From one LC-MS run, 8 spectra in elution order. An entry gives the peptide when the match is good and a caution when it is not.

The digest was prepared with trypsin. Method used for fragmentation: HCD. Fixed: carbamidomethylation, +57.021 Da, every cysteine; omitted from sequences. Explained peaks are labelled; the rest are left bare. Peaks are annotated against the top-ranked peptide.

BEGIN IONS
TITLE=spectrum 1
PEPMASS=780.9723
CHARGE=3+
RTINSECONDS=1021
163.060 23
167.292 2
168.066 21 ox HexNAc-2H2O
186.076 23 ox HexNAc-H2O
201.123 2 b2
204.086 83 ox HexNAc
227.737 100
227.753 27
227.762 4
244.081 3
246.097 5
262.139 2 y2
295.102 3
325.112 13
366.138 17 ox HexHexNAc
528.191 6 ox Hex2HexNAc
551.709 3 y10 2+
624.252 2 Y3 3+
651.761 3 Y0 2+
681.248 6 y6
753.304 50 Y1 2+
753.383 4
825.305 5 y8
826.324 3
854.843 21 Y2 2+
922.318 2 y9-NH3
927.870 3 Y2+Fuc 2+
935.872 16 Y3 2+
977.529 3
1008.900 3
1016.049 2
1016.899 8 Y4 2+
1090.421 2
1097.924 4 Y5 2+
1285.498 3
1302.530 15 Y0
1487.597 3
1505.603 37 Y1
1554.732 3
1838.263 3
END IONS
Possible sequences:
1) VTYN[Glycan:HexNAc2Hex3Fuc1]GSSCGDDK, 90%

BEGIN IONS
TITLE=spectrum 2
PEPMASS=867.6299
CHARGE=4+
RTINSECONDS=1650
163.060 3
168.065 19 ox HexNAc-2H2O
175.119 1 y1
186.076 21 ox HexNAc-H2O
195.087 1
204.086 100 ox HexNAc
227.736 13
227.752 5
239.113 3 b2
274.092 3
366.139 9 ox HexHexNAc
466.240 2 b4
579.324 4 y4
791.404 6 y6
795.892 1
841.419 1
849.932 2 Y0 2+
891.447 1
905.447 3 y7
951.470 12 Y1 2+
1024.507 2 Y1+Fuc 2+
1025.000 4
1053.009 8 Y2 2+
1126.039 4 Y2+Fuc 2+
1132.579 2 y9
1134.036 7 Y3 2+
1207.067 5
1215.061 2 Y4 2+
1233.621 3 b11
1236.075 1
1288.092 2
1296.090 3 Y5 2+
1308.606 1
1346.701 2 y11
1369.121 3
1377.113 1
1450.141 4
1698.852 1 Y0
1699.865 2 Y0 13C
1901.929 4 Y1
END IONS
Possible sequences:
1) THN[Glycan:HexNAc4Hex5Fuc1]LTNLNPDLQYR, 90%

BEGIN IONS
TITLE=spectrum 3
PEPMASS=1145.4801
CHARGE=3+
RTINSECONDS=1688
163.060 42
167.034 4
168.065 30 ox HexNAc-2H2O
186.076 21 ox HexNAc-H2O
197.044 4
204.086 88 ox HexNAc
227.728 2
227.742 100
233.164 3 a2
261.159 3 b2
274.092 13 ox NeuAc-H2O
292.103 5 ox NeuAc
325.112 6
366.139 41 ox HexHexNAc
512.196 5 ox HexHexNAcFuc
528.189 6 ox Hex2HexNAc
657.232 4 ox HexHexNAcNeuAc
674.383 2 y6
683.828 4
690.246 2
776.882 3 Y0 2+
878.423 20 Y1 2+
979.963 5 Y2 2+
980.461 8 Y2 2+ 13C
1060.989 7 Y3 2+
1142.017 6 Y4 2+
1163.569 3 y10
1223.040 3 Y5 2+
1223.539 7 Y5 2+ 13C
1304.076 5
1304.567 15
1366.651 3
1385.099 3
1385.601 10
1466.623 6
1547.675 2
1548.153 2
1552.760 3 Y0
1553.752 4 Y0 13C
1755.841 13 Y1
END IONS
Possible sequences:
1) FLEPYNDSIQAQK carrying about 1882 Da of N-glycan of unsettled composition, 90%

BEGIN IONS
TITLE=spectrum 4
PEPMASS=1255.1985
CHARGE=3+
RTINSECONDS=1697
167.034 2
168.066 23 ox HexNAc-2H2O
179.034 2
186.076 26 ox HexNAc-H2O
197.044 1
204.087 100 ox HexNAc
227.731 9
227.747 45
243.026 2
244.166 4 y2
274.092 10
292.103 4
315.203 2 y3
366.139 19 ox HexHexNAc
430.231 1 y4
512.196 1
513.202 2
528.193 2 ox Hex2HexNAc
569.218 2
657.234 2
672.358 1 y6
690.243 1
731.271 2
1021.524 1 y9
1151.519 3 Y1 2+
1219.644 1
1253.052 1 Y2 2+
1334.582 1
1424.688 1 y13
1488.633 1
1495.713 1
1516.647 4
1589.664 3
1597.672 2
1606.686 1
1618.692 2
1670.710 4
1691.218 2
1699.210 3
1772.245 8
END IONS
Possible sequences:
1) GTNESDASSTQFTTEIDAPK with an N-glycan of about 1664 Da, composition not settled, taking the precursor as the M+1 isotope peak, 90%

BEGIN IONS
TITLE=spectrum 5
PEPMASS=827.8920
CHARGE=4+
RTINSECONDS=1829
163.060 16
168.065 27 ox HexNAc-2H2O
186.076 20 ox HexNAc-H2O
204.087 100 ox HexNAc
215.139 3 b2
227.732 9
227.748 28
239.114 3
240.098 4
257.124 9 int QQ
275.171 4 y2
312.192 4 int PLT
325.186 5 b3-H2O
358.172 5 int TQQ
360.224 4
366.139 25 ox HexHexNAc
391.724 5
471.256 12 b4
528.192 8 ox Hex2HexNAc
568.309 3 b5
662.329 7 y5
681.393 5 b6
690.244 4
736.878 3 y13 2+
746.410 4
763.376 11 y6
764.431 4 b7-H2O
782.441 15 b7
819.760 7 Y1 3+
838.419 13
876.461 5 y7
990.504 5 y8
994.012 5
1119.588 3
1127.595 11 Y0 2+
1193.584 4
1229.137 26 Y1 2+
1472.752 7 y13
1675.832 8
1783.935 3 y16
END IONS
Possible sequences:
1) ITQQPLTPASQVN[Glycan:HexNAc2Hex4]LTCQVQK, 90%

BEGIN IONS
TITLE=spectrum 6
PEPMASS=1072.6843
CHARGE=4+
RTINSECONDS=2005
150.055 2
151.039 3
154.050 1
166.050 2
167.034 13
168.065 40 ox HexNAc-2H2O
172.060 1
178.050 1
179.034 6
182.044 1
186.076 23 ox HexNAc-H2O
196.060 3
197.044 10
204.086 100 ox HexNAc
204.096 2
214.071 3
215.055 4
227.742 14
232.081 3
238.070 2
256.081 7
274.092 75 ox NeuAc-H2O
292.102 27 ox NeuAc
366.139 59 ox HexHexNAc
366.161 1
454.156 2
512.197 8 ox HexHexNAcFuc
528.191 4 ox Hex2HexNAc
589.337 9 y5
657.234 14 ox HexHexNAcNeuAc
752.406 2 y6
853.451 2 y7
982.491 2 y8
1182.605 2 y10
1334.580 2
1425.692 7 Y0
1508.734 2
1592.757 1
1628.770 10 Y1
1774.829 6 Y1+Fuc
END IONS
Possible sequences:
1) NESLETYPLTMK carrying about 2862 Da of N-glycan of unsettled composition, 90%

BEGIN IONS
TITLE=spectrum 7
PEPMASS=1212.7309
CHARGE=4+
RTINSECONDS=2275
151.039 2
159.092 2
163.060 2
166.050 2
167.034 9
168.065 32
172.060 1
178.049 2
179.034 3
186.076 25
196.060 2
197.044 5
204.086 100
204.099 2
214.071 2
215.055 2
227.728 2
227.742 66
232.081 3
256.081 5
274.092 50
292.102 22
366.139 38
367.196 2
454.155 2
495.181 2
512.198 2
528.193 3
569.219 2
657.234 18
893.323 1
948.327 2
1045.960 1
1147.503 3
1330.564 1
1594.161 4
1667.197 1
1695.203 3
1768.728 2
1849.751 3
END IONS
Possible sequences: no confident match

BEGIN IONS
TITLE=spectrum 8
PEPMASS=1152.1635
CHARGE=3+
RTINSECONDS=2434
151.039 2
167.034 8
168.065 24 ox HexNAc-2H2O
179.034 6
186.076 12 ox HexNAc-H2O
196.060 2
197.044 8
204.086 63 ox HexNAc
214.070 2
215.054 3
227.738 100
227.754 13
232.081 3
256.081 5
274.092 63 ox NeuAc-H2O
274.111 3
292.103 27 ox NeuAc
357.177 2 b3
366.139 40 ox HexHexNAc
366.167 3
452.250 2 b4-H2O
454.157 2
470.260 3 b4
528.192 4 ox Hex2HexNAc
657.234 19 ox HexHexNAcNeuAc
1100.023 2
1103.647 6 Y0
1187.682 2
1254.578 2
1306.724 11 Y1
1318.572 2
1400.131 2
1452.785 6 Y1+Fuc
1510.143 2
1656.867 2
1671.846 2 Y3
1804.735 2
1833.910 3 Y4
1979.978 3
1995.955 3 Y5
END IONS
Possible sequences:
1) ELNILFLN[Glycan:HexNAc4Hex5Fuc1NeuAc2]K, 90%